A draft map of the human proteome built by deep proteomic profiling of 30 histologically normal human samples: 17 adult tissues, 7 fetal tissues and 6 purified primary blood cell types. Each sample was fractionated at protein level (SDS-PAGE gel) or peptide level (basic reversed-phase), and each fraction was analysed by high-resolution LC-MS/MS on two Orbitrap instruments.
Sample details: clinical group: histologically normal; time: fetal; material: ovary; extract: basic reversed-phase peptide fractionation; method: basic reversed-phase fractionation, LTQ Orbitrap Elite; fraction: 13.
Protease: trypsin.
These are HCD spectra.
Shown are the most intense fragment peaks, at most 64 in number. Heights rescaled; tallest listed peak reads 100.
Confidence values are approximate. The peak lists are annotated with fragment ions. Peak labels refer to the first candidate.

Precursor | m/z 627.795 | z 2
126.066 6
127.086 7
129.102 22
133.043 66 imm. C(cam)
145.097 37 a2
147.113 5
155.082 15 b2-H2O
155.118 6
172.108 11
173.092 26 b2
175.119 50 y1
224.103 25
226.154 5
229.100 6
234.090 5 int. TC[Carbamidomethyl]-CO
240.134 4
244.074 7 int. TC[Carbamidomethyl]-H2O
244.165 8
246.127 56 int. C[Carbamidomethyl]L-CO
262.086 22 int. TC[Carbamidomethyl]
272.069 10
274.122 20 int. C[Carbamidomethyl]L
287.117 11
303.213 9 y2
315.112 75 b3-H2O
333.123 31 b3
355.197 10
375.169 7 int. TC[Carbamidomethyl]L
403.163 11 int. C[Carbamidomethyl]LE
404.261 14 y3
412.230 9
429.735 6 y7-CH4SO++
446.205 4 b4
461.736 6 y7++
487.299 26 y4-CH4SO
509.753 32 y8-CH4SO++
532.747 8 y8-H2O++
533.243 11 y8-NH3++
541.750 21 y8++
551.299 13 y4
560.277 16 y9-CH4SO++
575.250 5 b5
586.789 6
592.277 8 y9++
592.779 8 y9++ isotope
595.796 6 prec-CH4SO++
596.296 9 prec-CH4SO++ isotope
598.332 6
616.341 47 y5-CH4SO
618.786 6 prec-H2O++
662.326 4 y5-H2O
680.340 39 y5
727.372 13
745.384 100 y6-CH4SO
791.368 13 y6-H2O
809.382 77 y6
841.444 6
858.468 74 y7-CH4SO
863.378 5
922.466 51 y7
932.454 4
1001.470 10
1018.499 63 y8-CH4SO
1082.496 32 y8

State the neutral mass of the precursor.
1253.575 Da, i.e. (m/z − 1.00728) × 2.

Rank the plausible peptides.
ATC[Carbamidomethyl]LEEM[Oxidation]TKR
Certainty: firm, 99%

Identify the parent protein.
Queuine tRNA-ribosyltransferase catalytic subunit 1 (QTRT1, Q9BXR0), residues 211 to 220.

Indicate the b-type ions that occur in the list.
b2, b3, b4 and b5.